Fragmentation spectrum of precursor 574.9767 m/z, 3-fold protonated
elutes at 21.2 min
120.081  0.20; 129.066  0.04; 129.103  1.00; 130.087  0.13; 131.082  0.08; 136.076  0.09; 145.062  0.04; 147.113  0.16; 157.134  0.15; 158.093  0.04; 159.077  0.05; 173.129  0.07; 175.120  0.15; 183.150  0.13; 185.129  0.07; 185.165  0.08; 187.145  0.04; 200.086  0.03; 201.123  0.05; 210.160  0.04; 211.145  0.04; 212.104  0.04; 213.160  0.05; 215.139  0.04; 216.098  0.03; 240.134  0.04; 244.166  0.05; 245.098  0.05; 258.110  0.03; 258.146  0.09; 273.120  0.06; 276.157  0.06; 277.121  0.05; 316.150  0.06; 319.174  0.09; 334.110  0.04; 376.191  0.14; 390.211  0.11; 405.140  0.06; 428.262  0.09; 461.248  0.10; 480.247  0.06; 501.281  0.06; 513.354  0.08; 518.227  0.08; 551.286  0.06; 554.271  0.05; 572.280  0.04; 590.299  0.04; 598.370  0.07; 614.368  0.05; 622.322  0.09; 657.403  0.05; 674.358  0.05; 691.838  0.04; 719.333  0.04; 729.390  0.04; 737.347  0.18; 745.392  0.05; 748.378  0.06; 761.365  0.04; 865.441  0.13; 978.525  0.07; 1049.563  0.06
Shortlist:
1. KVLSDMAIKDAAGFEK	confident, 99%
Calculated monoisotopic mass: 1721.9022 Da
Precursor mass error: +3.5 ppm
Share of listed intensity explained: 51%
Bond coverage: 11 of 15
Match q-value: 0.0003
Protein match: Large ribosomal subunit protein bL20 (rplT, A0A0K2G7B9)
Protein positions: 93-108
Taxon: Nitrospira moscoviensis
Measured neutral mass: 1721.908 Da
Marked peaks:
m/z 120.081: imm(F)
m/z 129.103: y1-H2O+
m/z 130.087: y1-NH3+
m/z 147.113: y1+
m/z 210.160: b2-H2O+
m/z 211.145: b2-NH3+
m/z 258.110: internal DAA
m/z 258.146: y2-H2O+
m/z 276.157: y2+
m/z 316.150: internal LSD
m/z 334.110: internal SDM
m/z 480.247: y4+
m/z 551.286: y5+
m/z 622.322: y6+
m/z 674.358: b6+
m/z 691.838: y13++
m/z 719.333: y7-H2O+
m/z 737.347: y7+
m/z 745.392: b7+
m/z 748.378: y14++
m/z 865.441: y8+
m/z 978.525: y9+
m/z 1049.563: y10+

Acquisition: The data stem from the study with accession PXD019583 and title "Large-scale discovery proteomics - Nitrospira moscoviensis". Species sampled: Nitrospira moscoviensis. The sample was digested using trypsin. Instrument | Q Exactive.